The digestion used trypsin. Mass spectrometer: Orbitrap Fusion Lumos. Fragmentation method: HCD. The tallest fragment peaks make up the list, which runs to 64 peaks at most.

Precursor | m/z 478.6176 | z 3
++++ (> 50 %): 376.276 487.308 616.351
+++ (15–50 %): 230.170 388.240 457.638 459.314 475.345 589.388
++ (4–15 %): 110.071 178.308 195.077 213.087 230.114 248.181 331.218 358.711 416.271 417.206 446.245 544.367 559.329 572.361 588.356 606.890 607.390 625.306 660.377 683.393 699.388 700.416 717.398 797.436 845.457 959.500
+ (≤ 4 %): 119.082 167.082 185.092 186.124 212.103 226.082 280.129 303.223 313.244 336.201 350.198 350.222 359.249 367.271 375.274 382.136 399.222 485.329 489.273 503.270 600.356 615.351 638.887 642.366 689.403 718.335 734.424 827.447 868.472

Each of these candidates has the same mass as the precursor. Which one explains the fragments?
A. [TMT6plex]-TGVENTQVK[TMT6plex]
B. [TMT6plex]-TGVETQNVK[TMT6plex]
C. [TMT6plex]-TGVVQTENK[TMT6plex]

Final answer: B, [TMT6plex]-TGVETQNVK[TMT6plex]. The b and y ions that match come to 7 for A, 10 for B and 4 for C.

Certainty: high
Interpreted peaks: internal TQ-H2O 212.103 | internal TQ 230.114 | tag ion 230.170 | a1 303.223 | b1 331.218 | y1-NH3 359.249 | y1 376.276 | b2 388.240 | a3 459.314 | y2 475.345 | b3 487.308 | y3-NH3 572.361 | a4 588.356 | y3 589.388 | b4 616.351 | a5 689.403 | b5-H2O 699.388 | y4-NH3 700.416 | b5 717.398 | b6-H2O 827.447 | b6 845.457 | b7 959.500
Looks chimeric with: [TMT6plex]-SELTHAHEDADVK[TMT6plex] (4+, m/z 478.26): b2 446.245 | b3 559.329 | b4 660.377 | b5 797.436 | b6 868.472